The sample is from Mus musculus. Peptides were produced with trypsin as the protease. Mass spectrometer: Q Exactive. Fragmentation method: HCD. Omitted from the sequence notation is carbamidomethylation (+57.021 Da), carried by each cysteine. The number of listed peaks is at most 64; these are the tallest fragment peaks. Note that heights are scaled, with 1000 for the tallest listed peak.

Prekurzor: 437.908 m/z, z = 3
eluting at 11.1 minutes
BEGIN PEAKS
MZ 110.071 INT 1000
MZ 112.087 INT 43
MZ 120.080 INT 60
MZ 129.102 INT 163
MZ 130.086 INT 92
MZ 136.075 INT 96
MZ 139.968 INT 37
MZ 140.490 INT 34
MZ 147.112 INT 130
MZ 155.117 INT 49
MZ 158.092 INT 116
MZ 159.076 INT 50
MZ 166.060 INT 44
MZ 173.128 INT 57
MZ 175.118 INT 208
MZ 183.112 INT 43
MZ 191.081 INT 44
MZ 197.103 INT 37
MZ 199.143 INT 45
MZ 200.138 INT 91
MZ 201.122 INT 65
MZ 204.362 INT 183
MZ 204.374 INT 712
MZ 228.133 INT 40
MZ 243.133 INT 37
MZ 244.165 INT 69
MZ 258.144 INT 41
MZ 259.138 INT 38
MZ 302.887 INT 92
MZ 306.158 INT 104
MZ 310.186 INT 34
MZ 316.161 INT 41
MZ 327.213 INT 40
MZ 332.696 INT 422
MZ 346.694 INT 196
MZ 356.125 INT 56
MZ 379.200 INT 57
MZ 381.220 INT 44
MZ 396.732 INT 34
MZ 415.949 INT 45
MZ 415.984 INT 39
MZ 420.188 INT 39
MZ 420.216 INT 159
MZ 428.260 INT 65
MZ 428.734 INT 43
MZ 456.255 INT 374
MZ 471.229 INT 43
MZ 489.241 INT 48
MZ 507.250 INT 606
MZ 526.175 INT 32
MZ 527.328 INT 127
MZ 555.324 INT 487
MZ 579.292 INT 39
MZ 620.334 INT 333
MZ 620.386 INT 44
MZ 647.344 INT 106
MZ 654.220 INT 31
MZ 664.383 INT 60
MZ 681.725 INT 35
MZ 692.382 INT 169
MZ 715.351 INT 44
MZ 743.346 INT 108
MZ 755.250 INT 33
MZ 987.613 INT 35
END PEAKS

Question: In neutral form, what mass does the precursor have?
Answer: Neutral mass: 1310.702 Da; formula: (m/z − 1.00728) × 3.

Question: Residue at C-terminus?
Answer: Arginine [R].

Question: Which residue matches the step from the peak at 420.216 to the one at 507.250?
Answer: A gap of 87.034 fits serine (S), residue mass 87.032.

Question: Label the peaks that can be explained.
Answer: 175.118: y1 +R | 420.216: y4 +SGT | 507.250: y5 +S | 620.334: y6 +L | 379.200: y7^2 +H | 428.734: y8^2 +V | 327.213: b3 +GRL | 456.255: b4 +E | 555.324: b5 +V | 692.382: b6 +H | 346.694: b6^2 | 158.092: y1-NH3 | 259.138: y2-NH3 | 316.161: y3-NH3 | 489.241: y5-H2O | 197.103: b2-NH3 | 310.186: b3-NH3 | 428.260: a4 | 527.328: a5 | 664.383: a6 | 159.076: internal GT | 173.128: internal LS-CO | 183.112: internal LS-H2O | 201.122: internal LS | 243.133: internal LE | 110.071: immonium H | 112.087: immonium R-NH3

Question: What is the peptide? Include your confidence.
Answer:
- GRLEVHLSSGTR - confident, 99%

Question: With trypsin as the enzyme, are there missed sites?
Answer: The number of missed sites is 1: after R2.

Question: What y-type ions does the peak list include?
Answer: y1, y4, y5, y6, y7 and y8.

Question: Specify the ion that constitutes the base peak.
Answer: That peak, m/z 110.071, is immonium H: the immonium ion of histidine.